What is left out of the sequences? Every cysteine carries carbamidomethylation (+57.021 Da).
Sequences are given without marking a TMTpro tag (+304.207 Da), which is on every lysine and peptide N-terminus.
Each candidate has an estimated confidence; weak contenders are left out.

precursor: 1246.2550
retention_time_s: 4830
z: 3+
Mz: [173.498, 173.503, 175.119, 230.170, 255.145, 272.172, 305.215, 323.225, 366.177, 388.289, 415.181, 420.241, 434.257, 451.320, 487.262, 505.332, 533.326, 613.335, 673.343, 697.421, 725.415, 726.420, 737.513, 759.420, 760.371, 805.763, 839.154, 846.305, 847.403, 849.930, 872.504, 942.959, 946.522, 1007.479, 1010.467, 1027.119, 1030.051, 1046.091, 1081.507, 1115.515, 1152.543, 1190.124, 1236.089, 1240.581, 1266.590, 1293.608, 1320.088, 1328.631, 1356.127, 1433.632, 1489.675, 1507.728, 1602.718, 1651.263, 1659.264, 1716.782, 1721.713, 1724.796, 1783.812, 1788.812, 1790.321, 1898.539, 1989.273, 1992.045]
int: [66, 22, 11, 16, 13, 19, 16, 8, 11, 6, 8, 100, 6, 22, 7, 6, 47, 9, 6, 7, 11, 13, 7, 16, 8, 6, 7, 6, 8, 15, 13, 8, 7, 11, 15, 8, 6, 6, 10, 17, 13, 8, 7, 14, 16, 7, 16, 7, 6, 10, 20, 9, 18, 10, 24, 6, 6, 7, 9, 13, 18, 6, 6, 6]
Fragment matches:
175.119 y1
255.145 y2-NH3
272.172 y2
305.215 whole tag
420.241 b1
487.262 y4
505.332 a2
533.326 b2
673.343 y5
759.420 b4
760.371 y6
847.403 y7
849.930 b12++
872.504 b5
942.959 b14++
1007.479 b15++
1010.467 y8
1081.507 y9
1115.515 b17++
1152.543 y10
1236.089 b19++
1240.581 precursor-NH3+++
1266.590 y11
1320.088 y23++
1328.631 b21++
1489.675 y26++
1507.728 y13
1602.718 y28++
1659.264 y29++
1724.796 b28-NH3++
Match: DIPELPEREEGEGEESELQNAAYSSWSQPR
Estimated probability: 99%
Other possibilities: none in contention
PTMs: only the fixed ones
Precursor mass error: -0.8 ppm
Matched intensity: 58%
Bond coverage: 19 of 29
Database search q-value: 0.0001
Protein: Multiple PDZ domain protein (Mpdz, O55164)
Neutral mass: 3735.743 Da

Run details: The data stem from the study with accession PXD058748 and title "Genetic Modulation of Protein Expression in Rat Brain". Sample species: Rattus norvegicus. Digestion protease: trypsin. These are HCD spectra acquired on Orbitrap Fusion.